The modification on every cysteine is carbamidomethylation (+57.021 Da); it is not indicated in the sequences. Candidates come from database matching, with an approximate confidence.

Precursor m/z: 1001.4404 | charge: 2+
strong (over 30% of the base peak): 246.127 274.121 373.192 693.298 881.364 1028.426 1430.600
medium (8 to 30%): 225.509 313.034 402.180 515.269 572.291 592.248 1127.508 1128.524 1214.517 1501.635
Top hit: CLVQASESVFGMTNCGNK
Certainty: 99%
Elemental formula: C81H132N24O29S3
Calculated mass: 2000.8754 Da
Explained intensity: 88%
Bond coverage: 10 of 17
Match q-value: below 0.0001
Order taken from the database: C1-L2, S6-E7, G11-M12, N14-K18
Matched peaks:
592.248,y5
693.298,y6
881.364,y8
1028.426,y9
1127.508,y10
1214.517,y11
1430.600,y13
1501.635,y14
274.121,b2
373.192,b3
572.291,b5
246.127,a2

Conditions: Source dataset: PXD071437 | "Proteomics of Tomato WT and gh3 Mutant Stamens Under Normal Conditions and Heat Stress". The sample was sourced from Solanum lycopersicum. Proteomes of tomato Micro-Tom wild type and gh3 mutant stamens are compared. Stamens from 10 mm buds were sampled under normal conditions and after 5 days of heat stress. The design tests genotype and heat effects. Sample conditions: strain: Micro-Tom; material: stamens from 10 mm floral buds. Cleaved with trypsin. Tandem mass spectra were obtained on Q Exactive.